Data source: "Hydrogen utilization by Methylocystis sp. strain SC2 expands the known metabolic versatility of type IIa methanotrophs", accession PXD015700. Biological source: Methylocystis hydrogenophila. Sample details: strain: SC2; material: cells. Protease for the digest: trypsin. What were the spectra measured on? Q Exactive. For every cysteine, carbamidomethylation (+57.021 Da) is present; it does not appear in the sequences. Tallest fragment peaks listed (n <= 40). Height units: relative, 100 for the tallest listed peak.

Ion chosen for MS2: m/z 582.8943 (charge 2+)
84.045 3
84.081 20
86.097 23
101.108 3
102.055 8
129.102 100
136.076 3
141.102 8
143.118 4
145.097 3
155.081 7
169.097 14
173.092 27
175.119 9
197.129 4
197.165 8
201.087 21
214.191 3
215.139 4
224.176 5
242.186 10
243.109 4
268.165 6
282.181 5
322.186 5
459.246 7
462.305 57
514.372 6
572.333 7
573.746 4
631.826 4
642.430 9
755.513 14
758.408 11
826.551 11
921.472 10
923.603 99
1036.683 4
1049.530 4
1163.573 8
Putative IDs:
1) KIPALQLILR [very strong, 99%]
Modifications: none; Precursor mass error: -1.2 ppm
Ions assigned: 84.045 (Q-NH3 immonium), 84.081 (K-NH3 immonium), 86.097 (L/I immonium), 101.108 (a1), 141.102 (internal PA-CO), 169.097 (internal PA), 175.119 (y1), 214.191 (a2), 224.176 (b2-H2O), 242.186 (b2), 282.181 (internal IPA), 462.305 (y8++), 514.372 (y4), 642.430 (y5), 755.513 (y6), 826.551 (y7), 923.603 (y8), 1036.683 (y9)